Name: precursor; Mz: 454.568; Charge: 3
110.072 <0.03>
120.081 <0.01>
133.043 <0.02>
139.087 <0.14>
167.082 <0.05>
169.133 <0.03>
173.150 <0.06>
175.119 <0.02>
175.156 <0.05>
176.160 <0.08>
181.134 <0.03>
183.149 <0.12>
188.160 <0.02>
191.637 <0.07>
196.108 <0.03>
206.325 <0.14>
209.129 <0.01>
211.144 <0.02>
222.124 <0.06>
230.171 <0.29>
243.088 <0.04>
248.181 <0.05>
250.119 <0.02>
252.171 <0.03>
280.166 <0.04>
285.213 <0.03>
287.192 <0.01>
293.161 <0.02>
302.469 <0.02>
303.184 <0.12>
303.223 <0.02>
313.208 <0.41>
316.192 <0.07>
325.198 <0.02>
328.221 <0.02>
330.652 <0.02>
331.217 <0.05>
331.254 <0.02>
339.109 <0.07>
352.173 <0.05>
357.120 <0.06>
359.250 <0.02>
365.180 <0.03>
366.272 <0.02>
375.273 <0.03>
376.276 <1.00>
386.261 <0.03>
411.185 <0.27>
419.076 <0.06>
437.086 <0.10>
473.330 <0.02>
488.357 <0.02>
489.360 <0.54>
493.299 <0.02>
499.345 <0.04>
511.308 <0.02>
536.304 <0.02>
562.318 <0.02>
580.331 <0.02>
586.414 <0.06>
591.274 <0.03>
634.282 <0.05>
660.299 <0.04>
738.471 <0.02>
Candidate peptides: {"[+229.1629]-T[+79.9663]PTS[+79.9663]PIK[+229.1629]": 0.65, "[+229.1629]-T[+79.9663]PTS[+79.9663]PLK[+229.1629]": 0.30}
Leucine and isoleucine cannot be told apart here.
Marked peaks for the first candidate:
230.17: intact tag
328.22: y(4)-H3PO4^2
359.25: y(1)-NH3
376.28: y(1)
411.19: b(1)
489.36: y(2)
511.31: b(3)-H3PO4
586.41: y(3)
591.27: b(3)-H2O

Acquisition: The sample was prepared from Homo sapiens. The sample: strain: MCF-7; material: cells; mixed conditions: estrogen; estrogen plus rapamycin. The mass spectrometer used for acquisition was Q Exactive.